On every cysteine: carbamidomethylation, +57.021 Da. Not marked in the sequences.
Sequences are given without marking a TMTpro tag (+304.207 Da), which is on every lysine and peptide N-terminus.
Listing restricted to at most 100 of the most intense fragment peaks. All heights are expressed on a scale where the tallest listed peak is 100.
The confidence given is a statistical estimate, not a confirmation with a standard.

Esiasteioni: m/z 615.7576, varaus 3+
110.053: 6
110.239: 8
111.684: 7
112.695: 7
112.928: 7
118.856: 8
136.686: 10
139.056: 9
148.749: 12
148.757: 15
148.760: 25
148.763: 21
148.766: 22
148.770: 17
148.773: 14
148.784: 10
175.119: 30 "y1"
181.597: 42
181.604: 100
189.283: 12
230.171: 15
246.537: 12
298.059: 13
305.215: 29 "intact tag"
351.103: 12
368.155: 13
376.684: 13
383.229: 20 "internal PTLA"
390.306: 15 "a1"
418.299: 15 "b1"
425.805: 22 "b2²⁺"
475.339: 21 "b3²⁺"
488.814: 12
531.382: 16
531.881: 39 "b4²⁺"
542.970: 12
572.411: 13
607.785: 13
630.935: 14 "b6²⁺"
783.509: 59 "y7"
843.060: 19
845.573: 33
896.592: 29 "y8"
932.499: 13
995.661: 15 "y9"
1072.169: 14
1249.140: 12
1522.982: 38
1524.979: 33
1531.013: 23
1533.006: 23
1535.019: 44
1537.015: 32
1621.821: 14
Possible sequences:
#1 IKVIPTLALLR (almost certain)
Modifications: only the fixed ones
Precursor mass error: +2.0 ppm
Intensity explained: 28%
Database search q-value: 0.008
Protein's organism: Mus musculus
Precursor neutral mass: 1844.251 Da

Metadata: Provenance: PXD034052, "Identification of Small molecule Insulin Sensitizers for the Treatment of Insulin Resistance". The material is from Mus musculus. The proteins were cleaved with trypsin. Run on Orbitrap Eclipse, fragmented with HCD.